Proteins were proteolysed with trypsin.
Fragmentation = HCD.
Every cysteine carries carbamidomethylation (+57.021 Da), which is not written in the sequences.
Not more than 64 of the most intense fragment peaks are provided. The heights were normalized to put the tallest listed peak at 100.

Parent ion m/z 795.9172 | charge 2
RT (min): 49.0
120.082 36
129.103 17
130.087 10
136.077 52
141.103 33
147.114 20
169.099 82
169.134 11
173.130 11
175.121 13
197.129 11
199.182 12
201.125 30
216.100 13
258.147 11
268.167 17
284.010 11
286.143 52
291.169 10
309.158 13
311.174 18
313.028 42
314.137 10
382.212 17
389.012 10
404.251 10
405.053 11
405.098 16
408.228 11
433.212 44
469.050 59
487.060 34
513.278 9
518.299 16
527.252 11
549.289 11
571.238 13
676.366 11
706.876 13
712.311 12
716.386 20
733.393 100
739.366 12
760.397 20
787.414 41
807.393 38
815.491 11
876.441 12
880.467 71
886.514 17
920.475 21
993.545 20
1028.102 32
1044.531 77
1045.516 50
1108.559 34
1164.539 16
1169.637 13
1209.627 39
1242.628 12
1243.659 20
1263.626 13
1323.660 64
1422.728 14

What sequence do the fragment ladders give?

With a charge of 2+, the precursor at m/z 795.9172 amounts to 1589.820 Da as a neutral molecule.

y series, read from the C-terminus, beginning at water plus a proton (19.018):
y1 147.114: +128.096 = K
y3 291.169: +144.055 = maybe G + S; order not shown
y4 404.251: +113.082 = L/I
y5 518.299: +114.048 = N
y7 676.366: +158.067 = maybe A + S, or G + T; order not shown
y8 733.393: +57.027 = G
y9 880.467: +147.074 = F
y10 993.545: +113.078 = L/I
y11 1108.559: +115.014 = D
y13 1323.660: +215.101 = maybe N + T, or Q + S; order not shown
y14 1422.728: +99.068 = V
Delta mass, final y ion to intact peptide (MH+): 168.10 = maybe A + P; order not shown

b series (read from the N-terminus; start 1.007, a proton):
b2 169.099: +168.092 = maybe A + P; order not shown
b3 268.167: +99.068 = V
b4 382.212: +114.045 = N

Given the precursor mass, the b ion at 382.212 and the y ion at 1108.559 break bonds that are 101.06 apart: T

Putting the steps together: {168.092}VNTDLFG{158.067}NL{144.055}K. This is not a full sequence. I and L are not distinguished.

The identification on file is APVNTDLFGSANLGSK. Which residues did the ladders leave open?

Gap 168.092 -> AP (168.090)
Gap 158.067 -> SA (158.069)
Gap 144.055 -> GS (144.053)
Its calculated mass is 1589.805 Da, and the precursor gives 1589.820.

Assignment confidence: 0.99
Annotation: [(120.08, "imm. F"), (129.10, "y1-H2O"), (130.09, "y1-NH3"), (141.10, "a2"), (147.11, "y1"), (169.10, "b2"), (216.10, "internal GSA"), (258.15, "internal LGS"), (268.17, "b3"), (291.17, "y3"), (311.17, "internal PVN"), (382.21, "b4"), (404.25, "y4"), (433.21, "internal DLFG"), (518.30, "y5"), (527.25, "internal PVNTD"), (676.37, "y7"), (733.39, "y8"), (760.40, "y15^2"), (787.41, "precursor-NH3^2"), (880.47, "y9"), (993.55, "y10"), (1108.56, "y11"), (1209.63, "y12"), (1323.66, "y13"), (1422.73, "y14")]